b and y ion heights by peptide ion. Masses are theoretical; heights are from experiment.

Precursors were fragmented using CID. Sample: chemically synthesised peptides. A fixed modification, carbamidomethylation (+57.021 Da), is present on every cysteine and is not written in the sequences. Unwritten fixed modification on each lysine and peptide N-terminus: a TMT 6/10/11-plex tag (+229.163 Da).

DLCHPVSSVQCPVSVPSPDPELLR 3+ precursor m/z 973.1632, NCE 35
BEGIN PEAKS
[345.197:20] [b1]
[378.189:20] [b4 2+]
[401.287:20] [y3]
[458.281:20] [b2]
[476.250:30] [b6 2+]
[512.277:20] [y9 2+]
[519.766:20] [b7 2+]
[561.811:10] [y10 2+]
[612.816:10] [b9 2+]
[618.312:40] [b3]
[627.382:220] [y5]
[676.845:100] [b10 2+]
[703.388:20] [y13 2+]
[742.409:70] [y6]
[755.371:110] [b4]
[756.860:140] [b11 2+]
[783.403:40] [y14 2+]
[805.387:30] [b12 2+]
[839.462:70] [y7]
[854.921:340] [b13 2+]
[896.967:20] [y16 2+]
[898.437:130] [b14 2+]
[926.494:50] [y8]
[940.483:190] [y17 2+]
[947.971:280] [b15 2+]
[951.492:999] [b6]
[1023.547:749] [y9]
[1033.533:10] [y19 2+]
[1040.014:40] [b17 2+]
[1082.059:50] [y20 2+]
[1088.540:10] [b18 2+]
[1122.615:60] [y10]
[1146.053:210] [b19 2+]
[1194.580:20] [b20 2+]
[1209.647:100] [y11]
[1224.624:20] [b9]
[1230.604:20] [y22 2+]
[1259.101:30] [b21 2+]
[1287.146:20] [y23 2+]
[1308.716:10] [y12]
[1315.643:30] [b22 2+]
[1352.683:60] [b10]
[1372.185:50] [b23 2+]
[1405.769:120] [y13]
[1512.714:30] [b11]
[1565.799:40] [y14]
[1693.858:20] [y15]
END PEAKS

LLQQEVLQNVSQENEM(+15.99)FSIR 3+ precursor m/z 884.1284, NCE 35
BEGIN PEAKS
[288.203:103] [y2]
[343.254:69] [b1]
[375.235:379] [y3]
[456.338:138] [b2]
[522.303:413] [y4]
[584.397:172] [b3]
[585.266:103] [y9 2+]
[628.782:207] [y10 2+]
[669.339:448] [y5]
[678.317:103] [y11 2+]
[712.456:138] [b4]
[735.338:276] [y12 2+]
[798.381:310] [y6]
[799.367:310] [y13 2+]
[841.498:620] [b5]
[855.909:207] [y14 2+]
[905.444:34] [y15 2+]
[912.424:586] [y7]
[940.567:999] [b6]
[969.965:34] [y16 2+]
[1033.994:69] [y17 2+]
[1041.467:517] [y8]
[1053.651:723] [b7]
[1169.526:276] [y9]
[1181.709:482] [b8]
[1256.558:896] [y10]
[1295.752:172] [b9]
[1355.626:69] [y11]
[1394.820:517] [b10]
[1469.669:103] [y12]
[1481.853:103] [b11]
[1609.911:103] [b12]
[1738.954:69] [b13]
END PEAKS

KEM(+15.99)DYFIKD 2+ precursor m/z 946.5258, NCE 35
BEGIN PEAKS
[491.303:10] [y2]
[587.428:10] [b1]
[716.471:10] [b2]
[880.007:100] [b8 2+]
[914.518:999] [y5]
[978.533:30] [b4]
END PEAKS

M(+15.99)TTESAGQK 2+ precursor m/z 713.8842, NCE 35
BEGIN PEAKS
[316.700:20] [y4 2+]
[360.216:999] [y5 2+]
[376.276:224] [y1]
[377.206:184] [b1]
[475.261:41] [y7 2+]
[478.253:61] [b2]
[504.334:82] [y2]
[561.356:296] [y3]
[579.301:92] [b3]
[632.393:143] [y4]
[708.344:41] [b4]
[719.425:153] [y5]
[795.376:82] [b5]
[848.468:133] [y6]
[866.413:173] [b6]
[949.515:173] [y7]
[1050.563:204] [y8]
[1051.493:204] [b8]
END PEAKS

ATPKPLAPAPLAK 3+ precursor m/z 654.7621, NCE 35
BEGIN PEAKS
[301.207:40] [b1]
[329.228:50] [y4 2+]
[376.276:100] [y1]
[402.255:60] [b2]
[413.273:10] [y6 2+]
[428.786:110] [b4 2+]
[447.313:130] [y2]
[448.792:40] [y7 2+]
[477.313:20] [b5 2+]
[499.308:10] [b3]
[533.855:310] [b6 2+]
[560.397:70] [y3]
[569.373:999] [b7 2+]
[617.900:60] [b8 2+]
[657.450:70] [y4]
[701.945:10] [b10 2+]
[728.487:50] [y5]
[732.489:10] [y10 2+]
[758.487:40] [b11 2+]
[781.016:140] [y11 2+]
[794.005:40] [b12 2+]
[825.540:470] [y6]
[831.540:80] [y12 2+]
[856.566:30] [b4]
[896.577:90] [y7]
[1066.703:20] [b6]
[1106.714:50] [y9]
[1137.740:50] [b7]
[1305.829:20] [b9]
END PEAKS

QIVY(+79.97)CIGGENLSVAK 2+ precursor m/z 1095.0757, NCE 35
BEGIN PEAKS
[358.229:40] [b1]
[376.276:60] [y1]
[447.313:60] [y2]
[471.313:50] [b2]
[546.381:30] [y3]
[570.381:60] [b3]
[633.413:50] [y4]
[746.497:30] [y5]
[813.411:60] [b4]
[860.540:70] [y6]
[916.465:70] [y14 2+]
[973.442:50] [b5]
[989.583:30] [y7]
[1046.604:999] [y8]
[1086.526:50] [b6]
[1103.626:90] [y9]
[1143.547:60] [b7]
[1200.569:10] [b8]
[1216.710:30] [y10]
[1329.611:50] [b9]
[1376.740:50] [y11]
[1443.654:30] [b10]
[1556.738:40] [b11]
[1619.770:50] [y12]
[1718.839:50] [y13]
[1742.839:10] [b13]
[1813.876:40] [b14]
[1831.923:30] [y14]
END PEAKS

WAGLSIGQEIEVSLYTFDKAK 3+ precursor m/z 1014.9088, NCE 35
BEGIN PEAKS
[376.276:395] [y1]
[402.789:186] [y3 2+]
[416.250:116] [b1]
[447.313:46] [y2]
[487.287:70] [b2]
[533.837:23] [y5 2+]
[544.308:93] [b3]
[584.361:70] [y6 2+]
[657.392:139] [b4]
[665.892:70] [y7 2+]
[722.434:93] [y8 2+]
[744.424:163] [b5]
[765.950:116] [y9 2+]
[804.571:139] [y3]
[815.484:186] [y10 2+]
[857.508:186] [b6]
[880.006:302] [y11 2+]
[914.530:93] [b7]
[919.598:581] [y4]
[936.548:209] [y12 2+]
[1001.069:139] [y13 2+]
[1042.588:93] [b8]
[1065.098:46] [y14 2+]
[1066.666:186] [y5]
[1093.609:186] [y15 2+]
[1150.151:70] [y16 2+]
[1167.714:163] [y6]
[1171.631:139] [b9]
[1193.667:186] [y17 2+]
[1250.209:70] [y18 2+]
[1278.720:163] [y19 2+]
[1284.715:534] [b10]
[1298.707:139] [b19 2+]
[1314.238:139] [y20 2+]
[1330.777:139] [y7]
[1334.225:302] [b20 2+]
[1413.758:116] [b11]
[1443.861:999] [y8]
[1512.826:46] [b12]
[1530.893:93] [y9]
[1629.962:23] [y10]
[1759.004:46] [y11]
[1872.088:93] [y12]
END PEAKS

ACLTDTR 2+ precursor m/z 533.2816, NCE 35
BEGIN PEAKS
[175.119:30] [y1]
[276.167:779] [y2]
[461.238:10] [b2]
[574.322:10] [b3]
[675.370:20] [b4]
[790.397:999] [b5]
[891.444:20] [b6]
END PEAKS

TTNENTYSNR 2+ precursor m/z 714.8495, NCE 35
BEGIN PEAKS
[289.162:53] [y2]
[331.218:210] [b1]
[376.194:53] [y3]
[432.266:131] [b2]
[499.220:53] [y8 2+]
[539.257:210] [y4]
[546.308:263] [b3]
[640.305:315] [y5]
[675.351:999] [b4]
[754.348:999] [y6]
[789.394:473] [b5]
[883.390:184] [y7]
[890.442:579] [b6]
[997.433:394] [y8]
[1053.505:473] [b7]
[1098.481:710] [y9]
[1140.537:342] [b8]
[1254.580:447] [b9]
END PEAKS

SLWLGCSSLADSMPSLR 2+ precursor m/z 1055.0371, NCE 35
BEGIN PEAKS
[317.202:53] [b1]
[375.235:11] [y3]
[430.286:223] [b2]
[472.288:138] [y4]
[603.328:42] [y5]
[616.366:340] [b3]
[662.305:11] [y12 2+]
[690.360:999] [y6]
[729.450:330] [b4]
[747.358:21] [y14 2+]
[786.471:128] [b5]
[805.387:106] [y7]
[840.398:117] [y15 2+]
[876.424:128] [y8]
[946.502:117] [b6]
[989.508:96] [y9]
[1033.534:117] [b7]
[1076.541:85] [y10]
[1120.566:85] [b8]
[1163.573:128] [y11]
[1233.650:85] [b9]
[1304.687:117] [b10]
[1323.603:106] [y12]
[1380.625:553] [y13]
[1419.714:691] [b11]
[1493.709:266] [y14]
[1506.746:74] [b12]
[1637.786:128] [b13]
[1679.788:149] [y15]
[1734.839:21] [b14]
[1792.872:64] [y16]
[1934.955:21] [b16]
END PEAKS

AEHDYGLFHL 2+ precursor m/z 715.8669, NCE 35
BEGIN PEAKS
[269.161:190] [y2]
[301.207:20] [b1]
[416.229:90] [y3]
[423.203:20] [b5 2+]
[430.250:70] [b2]
[451.714:230] [b6 2+]
[508.256:280] [b7 2+]
[529.313:20] [y4]
[567.309:110] [b3]
[581.790:190] [b8 2+]
[586.335:60] [y5]
[650.320:999] [b9 2+]
[682.336:589] [b4]
[749.398:330] [y6]
[845.399:90] [b5]
[864.425:30] [y7]
[902.421:80] [b6]
[1001.484:40] [y8]
[1015.505:360] [b7]
[1130.526:10] [y9]
[1162.573:719] [b8]
END PEAKS

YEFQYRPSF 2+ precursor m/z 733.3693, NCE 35
BEGIN PEAKS
[253.118:30] [y2]
[350.171:130] [y3]
[393.234:130] [b1]
[506.272:50] [y4]
[522.276:380] [b2]
[558.787:999] [b6 2+]
[607.314:30] [b7 2+]
[650.830:300] [b8 2+]
[669.336:240] [y5]
[797.403:509] [b4]
[944.462:430] [y7]
[960.466:200] [b5]
[1073.505:260] [y8]
[1116.568:60] [b6]
END PEAKS

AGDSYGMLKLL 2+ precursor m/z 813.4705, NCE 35
BEGIN PEAKS
[301.207:60] [b1]
[358.229:30] [b2]
[473.256:619] [b3]
[560.288:70] [b4]
[577.346:10] [y8 2+]
[602.444:140] [y3]
[634.860:10] [y9 2+]
[663.370:20] [y10 2+]
[691.381:999] [b9 2+]
[715.528:110] [y4]
[723.351:100] [b5]
[747.923:549] [b10 2+]
[780.373:200] [b6]
[846.568:40] [y5]
[903.590:160] [y6]
[911.413:110] [b7]
[1024.497:120] [b8]
[1066.653:80] [y7]
[1153.685:679] [y8]
[1268.712:20] [y9]
[1325.734:90] [y10]
END PEAKS